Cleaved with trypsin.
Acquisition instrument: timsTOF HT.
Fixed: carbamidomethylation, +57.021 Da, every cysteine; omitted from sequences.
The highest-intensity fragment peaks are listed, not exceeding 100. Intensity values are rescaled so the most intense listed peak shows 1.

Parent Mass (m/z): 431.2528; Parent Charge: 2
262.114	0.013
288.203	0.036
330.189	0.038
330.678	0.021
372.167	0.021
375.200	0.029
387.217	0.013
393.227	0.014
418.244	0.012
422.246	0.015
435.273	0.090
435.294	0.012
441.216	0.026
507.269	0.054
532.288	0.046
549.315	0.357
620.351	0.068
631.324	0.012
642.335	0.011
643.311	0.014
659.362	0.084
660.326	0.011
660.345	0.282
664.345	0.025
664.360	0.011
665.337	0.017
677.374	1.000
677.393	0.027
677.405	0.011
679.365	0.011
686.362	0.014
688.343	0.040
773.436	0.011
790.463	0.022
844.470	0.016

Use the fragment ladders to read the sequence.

Precursor at m/z 431.2528 and 2+, hence neutral mass 860.491 Da.

Take water plus a proton (19.018) as the start and read the y series from the C-terminus:
y2 288.203: +269.185 = a gap that may be L/I + R (this step gives no order)
y3 435.273: +147.070 = F
y4 549.315: +114.042 = N
y5 677.374: +128.059 = Q
y6 790.463: +113.089 = L/I
Mass difference, last y ion to MH+: 71.04 = A

So far the sequence reads ALQNF<269.185>, with masses in place of the unread parts. L stands for leucine or isoleucine, which have the same mass.

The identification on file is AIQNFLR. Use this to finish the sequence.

269.185 Da is LR, whose residues add up to 269.185.
Total: 860.487 Da calculated, 860.491 Da from the precursor.

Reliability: 0.99
Interpreted peaks: y2 = 288.203, y5-NH3^2 = 330.678, int NFL = 375.200, y6-NH3^2 = 387.217, y3-NH3 = 418.244, prec-H2O^2 = 422.246, y3 = 435.273, y4-NH3 = 532.288, y4 = 549.315, y5-NH3 = 660.345, y5 = 677.374, y6-NH3 = 773.436, y6 = 790.463